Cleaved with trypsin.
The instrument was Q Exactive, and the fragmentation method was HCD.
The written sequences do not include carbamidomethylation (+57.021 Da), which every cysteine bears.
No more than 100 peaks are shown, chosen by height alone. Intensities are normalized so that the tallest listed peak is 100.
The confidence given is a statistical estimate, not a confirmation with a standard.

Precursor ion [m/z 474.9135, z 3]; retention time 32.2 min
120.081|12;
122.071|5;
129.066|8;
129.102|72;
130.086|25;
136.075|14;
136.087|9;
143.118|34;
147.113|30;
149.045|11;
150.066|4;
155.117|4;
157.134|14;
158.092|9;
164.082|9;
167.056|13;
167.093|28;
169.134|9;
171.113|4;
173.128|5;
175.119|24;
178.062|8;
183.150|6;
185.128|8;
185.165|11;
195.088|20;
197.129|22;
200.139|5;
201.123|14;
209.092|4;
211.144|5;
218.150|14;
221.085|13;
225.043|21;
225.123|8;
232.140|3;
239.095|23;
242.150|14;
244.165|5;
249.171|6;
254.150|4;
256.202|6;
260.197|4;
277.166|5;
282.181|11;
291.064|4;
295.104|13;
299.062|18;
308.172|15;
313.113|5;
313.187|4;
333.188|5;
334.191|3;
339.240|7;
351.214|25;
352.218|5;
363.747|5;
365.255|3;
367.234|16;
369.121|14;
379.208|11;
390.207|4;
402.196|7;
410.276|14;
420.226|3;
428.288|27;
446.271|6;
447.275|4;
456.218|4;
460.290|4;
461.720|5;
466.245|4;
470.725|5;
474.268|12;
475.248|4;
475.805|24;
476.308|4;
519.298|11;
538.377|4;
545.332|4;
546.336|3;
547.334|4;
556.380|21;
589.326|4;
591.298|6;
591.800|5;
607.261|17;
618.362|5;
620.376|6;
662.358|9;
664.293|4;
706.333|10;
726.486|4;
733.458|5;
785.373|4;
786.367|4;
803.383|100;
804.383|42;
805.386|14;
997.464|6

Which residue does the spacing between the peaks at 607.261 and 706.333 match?
The observed gap, 99.072, agrees with the residue mass of valine (V), 99.068.

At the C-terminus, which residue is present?
R = arginine.

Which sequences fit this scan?
GAIALGHPVGCSGAR (0.99)

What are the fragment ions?
129.066 (b2), 158.092 (y1-NH3), 175.119 (y1), 242.150 (b3), 254.150 (int PVG), 308.172 (int LGH), 313.187 (b4), 379.208 (int ALGH), 390.207 (y4), 402.196 (y8^2+), 461.720 (y9-H2O^2+), 470.725 (y9^2+), 591.298 (y12^2+), 591.800 (y12^2+ 13C), 607.261 (y6), 706.333 (y7), 785.373 (y8-H2O), 803.383 (y8), 804.383 (y8 13C), 805.386 (y8 13C2), 997.464 (y10)